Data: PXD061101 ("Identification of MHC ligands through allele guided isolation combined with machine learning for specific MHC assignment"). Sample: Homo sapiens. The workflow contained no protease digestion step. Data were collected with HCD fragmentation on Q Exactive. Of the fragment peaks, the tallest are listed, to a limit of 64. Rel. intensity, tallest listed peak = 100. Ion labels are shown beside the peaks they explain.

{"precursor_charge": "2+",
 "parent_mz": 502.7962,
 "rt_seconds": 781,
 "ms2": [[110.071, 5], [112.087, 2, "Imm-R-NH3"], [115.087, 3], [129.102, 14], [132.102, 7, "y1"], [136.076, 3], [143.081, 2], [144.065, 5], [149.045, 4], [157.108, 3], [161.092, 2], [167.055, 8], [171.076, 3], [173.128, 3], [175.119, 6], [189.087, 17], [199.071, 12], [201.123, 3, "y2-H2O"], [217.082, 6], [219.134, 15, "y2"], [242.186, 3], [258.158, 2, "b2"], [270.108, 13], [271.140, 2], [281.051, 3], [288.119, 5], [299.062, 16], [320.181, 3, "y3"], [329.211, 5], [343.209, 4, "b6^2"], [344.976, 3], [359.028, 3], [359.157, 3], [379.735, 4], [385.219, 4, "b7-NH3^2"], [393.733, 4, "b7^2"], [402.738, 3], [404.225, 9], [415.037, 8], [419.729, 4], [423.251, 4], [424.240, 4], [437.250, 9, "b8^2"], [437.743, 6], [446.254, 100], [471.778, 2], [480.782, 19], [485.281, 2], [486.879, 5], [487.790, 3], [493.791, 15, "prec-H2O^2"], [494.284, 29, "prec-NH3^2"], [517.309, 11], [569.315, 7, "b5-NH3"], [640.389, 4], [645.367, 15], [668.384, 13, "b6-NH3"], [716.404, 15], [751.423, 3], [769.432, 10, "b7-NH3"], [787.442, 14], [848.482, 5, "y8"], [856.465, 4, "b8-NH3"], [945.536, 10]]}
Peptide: RTRTAVTSL (confident)
Theoretical neutral mass: 1003.5774 Da; Share of listed intensity explained: 26%; Bond coverage: 5 of 8; Source protein: Large ribosomal subunit protein bL27m (MRPL27, Q9P0M9); Protein positions: 9-17; Organism: Homo sapiens
Likely interfering peptide: DTAAQITQR, charge 2, m/z 502.26; its peaks: 175.12 y1; 217.08 b2; 288.12 b3; 359.16 b4; 404.23 y3; 517.31 y4; 645.37 y5; 716.40 y6; 787.44 y7